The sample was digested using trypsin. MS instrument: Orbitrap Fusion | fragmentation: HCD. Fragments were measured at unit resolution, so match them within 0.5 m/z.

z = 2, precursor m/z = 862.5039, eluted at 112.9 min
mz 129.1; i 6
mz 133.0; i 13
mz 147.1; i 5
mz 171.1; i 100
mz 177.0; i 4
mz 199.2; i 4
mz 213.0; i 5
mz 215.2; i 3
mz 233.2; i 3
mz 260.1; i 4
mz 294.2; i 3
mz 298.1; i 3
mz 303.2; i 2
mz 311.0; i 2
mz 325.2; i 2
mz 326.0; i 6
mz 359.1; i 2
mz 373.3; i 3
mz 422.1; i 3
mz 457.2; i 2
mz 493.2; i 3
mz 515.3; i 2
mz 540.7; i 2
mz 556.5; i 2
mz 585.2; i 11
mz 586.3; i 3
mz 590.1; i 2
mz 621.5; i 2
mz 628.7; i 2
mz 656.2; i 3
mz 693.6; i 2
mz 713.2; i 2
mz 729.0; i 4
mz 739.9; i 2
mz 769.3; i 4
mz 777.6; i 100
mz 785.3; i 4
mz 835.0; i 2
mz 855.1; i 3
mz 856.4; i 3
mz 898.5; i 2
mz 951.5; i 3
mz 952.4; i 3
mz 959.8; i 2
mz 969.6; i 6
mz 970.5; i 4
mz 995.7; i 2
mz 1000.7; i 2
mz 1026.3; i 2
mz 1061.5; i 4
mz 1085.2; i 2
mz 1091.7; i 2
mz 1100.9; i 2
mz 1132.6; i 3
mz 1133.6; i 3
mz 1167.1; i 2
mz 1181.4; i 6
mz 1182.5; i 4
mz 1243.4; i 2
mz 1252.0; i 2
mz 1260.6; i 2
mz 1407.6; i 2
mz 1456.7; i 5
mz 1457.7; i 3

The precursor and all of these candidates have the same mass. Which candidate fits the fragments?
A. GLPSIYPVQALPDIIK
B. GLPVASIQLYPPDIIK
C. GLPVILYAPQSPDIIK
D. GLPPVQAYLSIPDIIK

D, which is GLPPVQAYLSIPDIIK. Count the b and y ions that match: 11 for A, 8 for B, 8 for C and 14 for D.

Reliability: firm
Ion assignments: 129.1 is y1-H2O | 147.1 is y1 | 171.1 is b2 | 260.1 is y2 | 373.3 is y3 | 585.2 is y5 | 586.3 is y5 isotope | 729.0 is y13 2+ | 777.6 is y14 2+ | 785.3 is y7 | 898.5 is y8 | 1026.3 is b10 | 1061.5 is y9 | 1132.6 is y10 | 1456.7 is y13 | 1457.7 is y13 isotope